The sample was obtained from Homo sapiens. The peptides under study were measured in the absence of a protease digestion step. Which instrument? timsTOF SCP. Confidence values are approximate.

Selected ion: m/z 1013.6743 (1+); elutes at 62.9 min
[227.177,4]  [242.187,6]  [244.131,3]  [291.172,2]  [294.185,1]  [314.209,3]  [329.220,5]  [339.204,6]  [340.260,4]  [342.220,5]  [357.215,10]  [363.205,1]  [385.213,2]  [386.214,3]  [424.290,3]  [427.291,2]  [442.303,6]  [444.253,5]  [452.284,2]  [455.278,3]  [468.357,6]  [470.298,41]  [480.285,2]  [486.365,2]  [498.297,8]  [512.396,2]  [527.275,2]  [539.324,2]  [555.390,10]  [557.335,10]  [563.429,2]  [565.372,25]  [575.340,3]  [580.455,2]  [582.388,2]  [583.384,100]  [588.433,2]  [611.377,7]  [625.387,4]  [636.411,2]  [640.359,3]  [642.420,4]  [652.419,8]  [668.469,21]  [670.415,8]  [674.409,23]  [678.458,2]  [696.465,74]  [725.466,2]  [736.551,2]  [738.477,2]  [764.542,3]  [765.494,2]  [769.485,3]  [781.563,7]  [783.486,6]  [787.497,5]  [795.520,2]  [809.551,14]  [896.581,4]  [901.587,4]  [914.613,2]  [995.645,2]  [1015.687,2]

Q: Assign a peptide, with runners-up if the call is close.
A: ILLKDILSV, very strong

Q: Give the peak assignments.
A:
b5: 583.384
b6: 696.465
int. LLKD: 470.298
b5-H2O: 565.372
y6: 674.409
a6: 668.469
b7: 809.551
int. LKD: 357.215
a5: 555.390
a7: 781.563
int. LK: 242.187
b4: 468.357
y7: 787.497
b3: 340.260
b2: 227.177
b8: 896.581
int. ILS: 314.209
y7-H2O: 769.485
int. KD: 244.131
precursor-H2O: 995.645
b6-H2O: 678.458

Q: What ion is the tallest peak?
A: m/z 583.384 is identified as b5, representing the first 5 residues (ILLKD), charge 1+.